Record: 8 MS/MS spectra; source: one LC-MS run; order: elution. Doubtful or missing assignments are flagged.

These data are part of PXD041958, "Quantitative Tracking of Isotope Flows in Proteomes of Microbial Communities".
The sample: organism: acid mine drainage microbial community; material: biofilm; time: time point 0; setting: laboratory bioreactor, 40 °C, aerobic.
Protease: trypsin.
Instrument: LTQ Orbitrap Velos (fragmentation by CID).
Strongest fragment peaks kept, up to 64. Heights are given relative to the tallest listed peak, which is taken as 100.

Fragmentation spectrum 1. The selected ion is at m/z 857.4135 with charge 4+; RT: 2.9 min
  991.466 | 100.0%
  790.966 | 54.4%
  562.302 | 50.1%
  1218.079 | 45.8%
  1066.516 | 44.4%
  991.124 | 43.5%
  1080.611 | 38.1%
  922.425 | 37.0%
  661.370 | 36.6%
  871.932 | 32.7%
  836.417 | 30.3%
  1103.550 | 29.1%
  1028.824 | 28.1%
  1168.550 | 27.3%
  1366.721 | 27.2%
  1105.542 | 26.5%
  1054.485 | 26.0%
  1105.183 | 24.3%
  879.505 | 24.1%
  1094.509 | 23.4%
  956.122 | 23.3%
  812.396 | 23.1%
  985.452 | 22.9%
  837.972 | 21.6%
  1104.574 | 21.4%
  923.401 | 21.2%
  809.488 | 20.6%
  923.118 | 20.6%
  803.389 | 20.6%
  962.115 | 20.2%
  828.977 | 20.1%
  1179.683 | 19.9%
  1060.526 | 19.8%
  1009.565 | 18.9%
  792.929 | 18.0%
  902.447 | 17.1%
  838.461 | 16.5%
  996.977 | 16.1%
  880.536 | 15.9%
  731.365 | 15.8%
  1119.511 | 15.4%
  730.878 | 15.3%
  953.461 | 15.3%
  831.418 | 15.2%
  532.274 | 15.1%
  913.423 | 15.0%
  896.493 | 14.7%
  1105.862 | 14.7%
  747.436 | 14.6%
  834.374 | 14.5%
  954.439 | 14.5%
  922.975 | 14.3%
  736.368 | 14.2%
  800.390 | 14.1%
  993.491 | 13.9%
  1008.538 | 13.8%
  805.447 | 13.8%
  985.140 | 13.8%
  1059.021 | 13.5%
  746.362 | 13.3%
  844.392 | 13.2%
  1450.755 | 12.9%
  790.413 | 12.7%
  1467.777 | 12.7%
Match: IDILSFRENTEDSYAAIEHMVSNEVAQCLK isolated at M+1 - 99%
Observed mass: 3425.625 Da (M+1 peak)
Assigned peaks:
- 991.466: y(26)+++ isotope
- 562.302: y(5)
- 1218.079: b(21)++
- 1066.516: y(28)+++
- 991.124: y(26)+++
- 922.425: b(24)+++
- 661.370: y(6)
- 871.932: y(16)++
- 836.417: y(15)++
- 1028.824: y(27)+++
- 1168.550: b(20)++
- 1054.485: y(19)++
- 1094.509: b(19)-NH3++
- 812.396: b(21)+++
- 962.115: y(25)+++
- 996.977: y(18)++
- 953.461: y(17)++
- 913.423: b(16)++
- 790.413: y(7)

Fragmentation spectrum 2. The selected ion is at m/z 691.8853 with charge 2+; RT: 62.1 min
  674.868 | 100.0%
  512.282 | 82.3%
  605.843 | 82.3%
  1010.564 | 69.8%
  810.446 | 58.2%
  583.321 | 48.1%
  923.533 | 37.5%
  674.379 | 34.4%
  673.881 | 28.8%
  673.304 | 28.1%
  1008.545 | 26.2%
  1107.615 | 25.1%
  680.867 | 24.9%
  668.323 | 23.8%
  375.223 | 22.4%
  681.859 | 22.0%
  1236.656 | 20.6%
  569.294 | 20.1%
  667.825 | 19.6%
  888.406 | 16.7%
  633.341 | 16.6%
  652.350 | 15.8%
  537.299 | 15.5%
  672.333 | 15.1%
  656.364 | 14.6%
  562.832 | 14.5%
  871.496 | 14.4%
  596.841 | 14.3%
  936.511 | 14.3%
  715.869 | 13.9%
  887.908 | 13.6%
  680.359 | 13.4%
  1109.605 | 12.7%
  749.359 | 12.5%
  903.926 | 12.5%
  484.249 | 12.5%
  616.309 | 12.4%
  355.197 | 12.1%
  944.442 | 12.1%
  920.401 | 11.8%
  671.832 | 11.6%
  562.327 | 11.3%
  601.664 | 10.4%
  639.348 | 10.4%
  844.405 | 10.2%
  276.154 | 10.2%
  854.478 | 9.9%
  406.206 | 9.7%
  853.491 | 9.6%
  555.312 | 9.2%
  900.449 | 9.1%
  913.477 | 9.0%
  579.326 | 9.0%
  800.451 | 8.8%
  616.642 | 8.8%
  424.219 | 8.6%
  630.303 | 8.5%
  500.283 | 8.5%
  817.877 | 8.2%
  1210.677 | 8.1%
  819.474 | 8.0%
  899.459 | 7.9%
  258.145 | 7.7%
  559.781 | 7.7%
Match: ATSLSLNLAHVQ[+0.9840]K - 99%
Observed mass: 1381.756 Da
Assigned peaks:
- 512.282: y(4)
- 605.843: y(11)++
- 1010.564: y(9)
- 810.446: y(7)
- 583.321: y(5)
- 923.533: y(8)
- 1008.545: b(10)
- 1107.615: b(11)
- 375.223: y(3)
- 1236.656: b(12)
- 656.364: y(12)++
- 562.832: y(10)++ isotope
- 871.496: b(9)
- 596.841: y(11)-H2O++
- 355.197: b(4)-H2O
- 562.327: y(10)++
- 276.154: y(2)
- 555.312: b(6)-H2O
- 800.451: b(8)
- 1210.677: y(11)
- 258.145: y(2)-H2O

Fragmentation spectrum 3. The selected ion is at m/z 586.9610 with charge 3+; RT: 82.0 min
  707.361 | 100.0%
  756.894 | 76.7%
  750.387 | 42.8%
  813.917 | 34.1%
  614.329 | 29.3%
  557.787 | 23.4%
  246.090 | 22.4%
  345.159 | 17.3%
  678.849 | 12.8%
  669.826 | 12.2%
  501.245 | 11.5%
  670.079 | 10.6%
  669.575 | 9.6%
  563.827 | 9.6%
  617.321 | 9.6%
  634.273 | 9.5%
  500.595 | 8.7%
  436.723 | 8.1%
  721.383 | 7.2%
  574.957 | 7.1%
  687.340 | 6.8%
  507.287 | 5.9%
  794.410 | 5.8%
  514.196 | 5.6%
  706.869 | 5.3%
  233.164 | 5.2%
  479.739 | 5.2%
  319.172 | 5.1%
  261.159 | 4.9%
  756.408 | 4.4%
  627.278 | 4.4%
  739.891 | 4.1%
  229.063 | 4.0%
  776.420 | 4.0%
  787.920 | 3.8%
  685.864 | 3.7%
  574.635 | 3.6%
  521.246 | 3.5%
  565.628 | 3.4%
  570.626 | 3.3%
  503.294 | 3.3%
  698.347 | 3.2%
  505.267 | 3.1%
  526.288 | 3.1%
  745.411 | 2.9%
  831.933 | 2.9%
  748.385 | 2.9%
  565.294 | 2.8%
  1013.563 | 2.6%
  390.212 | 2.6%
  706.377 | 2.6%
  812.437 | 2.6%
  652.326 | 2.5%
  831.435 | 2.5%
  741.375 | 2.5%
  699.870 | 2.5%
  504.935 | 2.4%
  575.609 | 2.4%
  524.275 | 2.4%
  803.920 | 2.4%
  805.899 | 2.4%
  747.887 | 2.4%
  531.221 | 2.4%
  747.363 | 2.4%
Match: MNVGQ[+0.9840]ILETHLGM[+15.9949]AAR isolated at M+1 - 65%; alternatively other - 35%
Observed mass: 1757.861 Da (M+1 peak)
Assigned peaks:
- 707.361: y(13)++
- 756.894: y(14)++
- 813.917: y(15)++
- 614.329: y(11)++
- 557.787: y(10)++
- 246.090: b(2)
- 345.159: b(3)
- 678.849: y(12)++
- 501.245: y(9)++
- 436.723: y(8)++
- 514.196: b(5)-NH3
- 627.278: b(6)-NH3
- 229.063: b(2)-NH3
- 521.246: y(5)
- 565.628: parent-CH4SO+++ isotope
- 505.267: y(14)+++ isotope
- 748.385: y(14)-NH3++
- 565.294: parent-CH4SO+++
- 504.935: y(14)+++
- 747.887: y(14)-H2O++
- 531.221: b(5)

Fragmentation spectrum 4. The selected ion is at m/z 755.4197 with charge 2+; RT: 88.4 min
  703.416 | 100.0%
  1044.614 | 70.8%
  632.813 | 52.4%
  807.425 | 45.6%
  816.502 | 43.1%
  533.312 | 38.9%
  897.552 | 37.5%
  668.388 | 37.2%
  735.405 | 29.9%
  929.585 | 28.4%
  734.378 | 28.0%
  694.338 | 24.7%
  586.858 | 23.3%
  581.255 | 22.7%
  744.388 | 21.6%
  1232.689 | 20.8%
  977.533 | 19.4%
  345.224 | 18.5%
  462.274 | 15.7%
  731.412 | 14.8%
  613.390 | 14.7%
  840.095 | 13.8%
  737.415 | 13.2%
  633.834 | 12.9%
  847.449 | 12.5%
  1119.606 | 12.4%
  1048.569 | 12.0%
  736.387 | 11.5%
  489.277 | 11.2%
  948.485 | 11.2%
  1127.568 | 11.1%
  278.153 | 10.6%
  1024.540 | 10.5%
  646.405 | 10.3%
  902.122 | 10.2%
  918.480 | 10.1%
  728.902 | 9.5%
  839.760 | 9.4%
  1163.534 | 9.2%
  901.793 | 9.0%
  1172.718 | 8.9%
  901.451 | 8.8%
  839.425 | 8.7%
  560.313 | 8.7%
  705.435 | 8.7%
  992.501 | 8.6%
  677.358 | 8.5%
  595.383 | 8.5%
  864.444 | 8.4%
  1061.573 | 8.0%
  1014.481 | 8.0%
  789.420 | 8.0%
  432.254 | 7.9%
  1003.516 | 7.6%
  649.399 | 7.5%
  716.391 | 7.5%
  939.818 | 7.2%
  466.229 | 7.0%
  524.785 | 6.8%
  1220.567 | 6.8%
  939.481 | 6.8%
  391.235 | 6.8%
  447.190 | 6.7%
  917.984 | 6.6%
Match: SSYKDLLGIAAIMK - 99%
Observed mass: 1508.825 Da | Specificity: one end was not made by the enzyme
Assigned peaks:
- 703.416: y(7)
- 1044.614: y(10)
- 807.425: b(7)
- 816.502: y(8)
- 533.312: y(5)
- 668.388: y(12)++
- 929.585: y(9)
- 694.338: b(6)
- 586.858: y(11)++
- 581.255: b(5)
- 1232.689: b(12)
- 977.533: b(9)
- 462.274: y(4)
- 1119.606: b(11)
- 1048.569: b(10)
- 278.153: y(2)
- 1172.718: y(11)
- 864.444: b(8)
- 789.420: b(7)-H2O
- 466.229: b(4)
- 524.785: b(10)++
- 391.235: y(3)

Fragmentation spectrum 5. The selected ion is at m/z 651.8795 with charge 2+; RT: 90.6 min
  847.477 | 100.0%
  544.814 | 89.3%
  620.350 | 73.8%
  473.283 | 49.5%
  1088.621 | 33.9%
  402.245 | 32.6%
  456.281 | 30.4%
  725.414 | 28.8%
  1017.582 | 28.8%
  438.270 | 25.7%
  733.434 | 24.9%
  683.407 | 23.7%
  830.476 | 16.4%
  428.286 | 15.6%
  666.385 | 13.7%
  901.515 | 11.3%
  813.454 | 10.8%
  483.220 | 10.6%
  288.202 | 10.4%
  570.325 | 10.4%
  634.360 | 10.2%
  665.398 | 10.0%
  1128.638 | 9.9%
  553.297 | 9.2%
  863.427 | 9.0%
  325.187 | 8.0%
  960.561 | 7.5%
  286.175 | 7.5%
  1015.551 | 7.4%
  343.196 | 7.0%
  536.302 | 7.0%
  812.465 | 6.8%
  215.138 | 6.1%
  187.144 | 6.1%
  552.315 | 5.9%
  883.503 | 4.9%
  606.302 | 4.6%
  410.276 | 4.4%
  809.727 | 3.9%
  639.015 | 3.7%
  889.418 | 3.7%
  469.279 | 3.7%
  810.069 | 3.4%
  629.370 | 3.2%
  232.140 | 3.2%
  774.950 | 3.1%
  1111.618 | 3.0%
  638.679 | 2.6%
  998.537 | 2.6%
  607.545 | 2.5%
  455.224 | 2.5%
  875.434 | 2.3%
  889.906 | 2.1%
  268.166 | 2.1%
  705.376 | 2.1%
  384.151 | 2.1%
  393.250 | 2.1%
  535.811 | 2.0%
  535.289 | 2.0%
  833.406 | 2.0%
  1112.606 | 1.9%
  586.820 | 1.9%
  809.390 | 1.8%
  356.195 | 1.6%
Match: TLAGINLFANIR - 99%
Observed mass: 1301.744 Da | Specificity: one end was not made by the enzyme
Assigned peaks:
- 847.477: y(7)
- 544.814: y(10)++
- 620.350: y(5)
- 473.283: y(4)
- 1088.621: y(10)
- 402.245: y(3)
- 456.281: b(5)
- 1017.582: y(9)
- 438.270: b(5)-H2O
- 733.434: y(6)
- 683.407: b(7)
- 830.476: b(8)
- 428.286: a(5)
- 666.385: b(7)-NH3
- 901.515: b(9)
- 813.454: b(8)-NH3
- 288.202: y(2)
- 570.325: b(6)
- 665.398: b(7)-H2O
- 1128.638: b(11)
- 553.297: b(6)-NH3
- 325.187: b(4)-H2O
- 960.561: y(8)
- 286.175: b(3)
- 1015.551: b(10)
- 343.196: b(4)
- 536.302: y(10)-NH3++
- 812.465: b(8)-H2O
- 215.138: b(2)
- 187.144: a(2)
- 552.315: b(6)-H2O
- 883.503: b(9)-H2O
- 1111.618: b(11)-NH3
- 998.537: b(10)-NH3
- 268.166: b(3)-H2O
- 356.195: internal AGIN

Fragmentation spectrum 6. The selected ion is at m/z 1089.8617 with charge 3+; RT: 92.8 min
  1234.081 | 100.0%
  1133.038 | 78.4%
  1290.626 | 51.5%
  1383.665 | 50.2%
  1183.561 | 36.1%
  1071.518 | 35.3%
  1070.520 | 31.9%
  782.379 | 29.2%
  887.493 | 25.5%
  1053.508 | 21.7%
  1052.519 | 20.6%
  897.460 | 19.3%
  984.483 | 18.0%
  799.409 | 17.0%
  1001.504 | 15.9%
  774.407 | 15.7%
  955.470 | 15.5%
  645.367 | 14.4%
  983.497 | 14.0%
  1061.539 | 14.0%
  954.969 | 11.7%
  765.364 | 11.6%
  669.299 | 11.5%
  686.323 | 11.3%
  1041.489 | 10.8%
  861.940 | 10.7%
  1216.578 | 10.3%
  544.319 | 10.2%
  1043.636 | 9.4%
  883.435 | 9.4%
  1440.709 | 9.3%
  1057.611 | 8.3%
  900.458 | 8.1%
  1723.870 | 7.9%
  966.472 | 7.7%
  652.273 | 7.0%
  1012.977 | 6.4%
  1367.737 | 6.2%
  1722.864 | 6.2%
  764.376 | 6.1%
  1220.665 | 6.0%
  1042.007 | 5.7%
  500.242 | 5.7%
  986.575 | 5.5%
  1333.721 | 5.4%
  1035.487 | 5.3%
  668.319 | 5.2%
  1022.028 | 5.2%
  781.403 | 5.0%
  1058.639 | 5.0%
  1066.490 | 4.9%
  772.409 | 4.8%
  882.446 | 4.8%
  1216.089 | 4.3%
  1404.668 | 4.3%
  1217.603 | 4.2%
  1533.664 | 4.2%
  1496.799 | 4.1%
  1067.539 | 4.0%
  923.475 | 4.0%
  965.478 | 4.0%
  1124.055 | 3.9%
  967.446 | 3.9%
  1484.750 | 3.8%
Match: ANNSLWITTSPGDDAPEEFYAVIETPKGSR isolated at M+2 - 99%
Observed mass: 3266.563 Da (M+2 peak)
Assigned peaks:
- 1234.081: y(23)++
- 1133.038: y(21)++
- 1290.626: y(24)++
- 1383.665: y(25)++
- 1183.561: y(22)++
- 1071.518: b(10)-NH3
- 1070.520: b(10)-H2O
- 782.379: b(7)-NH3
- 887.493: y(8)
- 897.460: y(16)++
- 984.483: b(9)-NH3
- 799.409: b(7)
- 1001.504: b(9)
- 774.407: y(7)
- 955.470: y(17)++ isotope
- 645.367: y(6)
- 983.497: b(9)-H2O
- 954.969: y(17)++
- 669.299: b(6)-NH3
- 686.323: b(6)
- 861.940: y(15)++
- 544.319: y(5)
- 883.435: b(8)-NH3
- 1057.611: y(10)
- 900.458: b(8)
- 1723.870: y(15) isotope
- 1367.737: y(12)
- 1722.864: y(15)
- 1220.665: y(11)
- 500.242: b(5)
- 986.575: y(9)
- 668.319: b(6)-H2O
- 781.403: b(7)-H2O
- 882.446: b(8)-H2O

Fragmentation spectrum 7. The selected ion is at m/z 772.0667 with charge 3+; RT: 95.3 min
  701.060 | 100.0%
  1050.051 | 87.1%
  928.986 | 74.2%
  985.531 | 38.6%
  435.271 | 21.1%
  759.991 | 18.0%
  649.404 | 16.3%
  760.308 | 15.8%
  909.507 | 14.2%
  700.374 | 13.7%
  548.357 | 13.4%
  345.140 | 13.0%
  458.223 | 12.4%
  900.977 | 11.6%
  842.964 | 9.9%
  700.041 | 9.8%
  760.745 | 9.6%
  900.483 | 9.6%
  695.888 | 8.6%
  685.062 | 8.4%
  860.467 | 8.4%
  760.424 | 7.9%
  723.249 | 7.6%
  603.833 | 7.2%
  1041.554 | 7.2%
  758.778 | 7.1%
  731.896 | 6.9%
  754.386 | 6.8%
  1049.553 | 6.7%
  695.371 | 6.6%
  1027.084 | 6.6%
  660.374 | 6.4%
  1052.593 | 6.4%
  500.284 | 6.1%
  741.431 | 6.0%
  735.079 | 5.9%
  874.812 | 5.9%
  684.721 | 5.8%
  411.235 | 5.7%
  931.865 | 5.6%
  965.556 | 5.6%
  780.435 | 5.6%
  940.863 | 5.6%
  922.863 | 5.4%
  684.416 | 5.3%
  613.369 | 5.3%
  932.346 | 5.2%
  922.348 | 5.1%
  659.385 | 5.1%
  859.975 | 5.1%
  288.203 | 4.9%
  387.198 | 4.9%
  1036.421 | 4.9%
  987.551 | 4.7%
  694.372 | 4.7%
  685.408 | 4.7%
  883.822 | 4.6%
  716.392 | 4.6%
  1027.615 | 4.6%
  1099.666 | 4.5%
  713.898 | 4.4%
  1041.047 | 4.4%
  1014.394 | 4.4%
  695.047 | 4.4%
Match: SQQ[+0.9840]LGDFFALSQLGHPVAELR - 60%; alternatively SQ[+0.9840]QLGDFFALSQLGHPVAELR - 35%
The doubt is over which residue is modified.
Observed mass: 2313.178 Da
Assigned peaks under the best match:
- 1050.051: y(19)++
- 928.986: y(17)++
- 985.531: y(18)++
- 760.308: b(7)-NH3
- 345.140: b(3)
- 458.223: b(4)
- 900.977: y(16)++ isotope
- 842.964: y(15)++
- 900.483: y(16)++
- 695.888: y(13)++
- 860.467: y(8)-H2O
- 760.424: y(14)-H2O++
- 603.833: y(11)++
- 1041.554: y(19)-H2O++ isotope
- 660.374: y(12)++
- 411.235: y(7)++
- 288.203: y(2)
- 1041.047: y(19)-H2O++

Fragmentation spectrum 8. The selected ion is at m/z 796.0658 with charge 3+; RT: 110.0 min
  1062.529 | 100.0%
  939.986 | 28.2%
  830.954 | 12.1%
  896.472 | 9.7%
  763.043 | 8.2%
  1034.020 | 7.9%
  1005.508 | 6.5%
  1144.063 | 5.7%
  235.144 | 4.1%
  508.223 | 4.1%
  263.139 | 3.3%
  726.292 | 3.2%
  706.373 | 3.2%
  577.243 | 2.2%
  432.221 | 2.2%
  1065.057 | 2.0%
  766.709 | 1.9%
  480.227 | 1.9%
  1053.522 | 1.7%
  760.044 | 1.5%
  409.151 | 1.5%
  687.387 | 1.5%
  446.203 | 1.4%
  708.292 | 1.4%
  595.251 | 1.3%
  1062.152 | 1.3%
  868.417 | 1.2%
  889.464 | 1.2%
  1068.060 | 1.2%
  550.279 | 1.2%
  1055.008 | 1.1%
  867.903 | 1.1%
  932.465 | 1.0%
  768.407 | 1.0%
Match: VYGGMSMPTEMILQ[+0.9840]TIFPNKK - 50%; alternatively VYGGMSMPTEMILQTIFPN[+0.9840]KK - 30%; alternatively other - 20%
The doubt is over which residue is modified.
Observed mass: 2385.176 Da
Assigned peaks under the best match:
- 1062.529: y(19)++
- 939.986: y(16)++
- 830.954: y(14)++
- 896.472: y(15)++
- 763.043: y(20)+++
- 1034.020: y(18)++
- 1005.508: y(17)++
- 1144.063: y(20)++
- 235.144: a(2)
- 508.223: b(5)
- 263.139: b(2)
- 726.292: b(7)
- 577.243: b(6)-H2O
- 480.227: a(5)
- 1053.522: y(19)-H2O++
- 409.151: internal YGGM
- 595.251: b(6)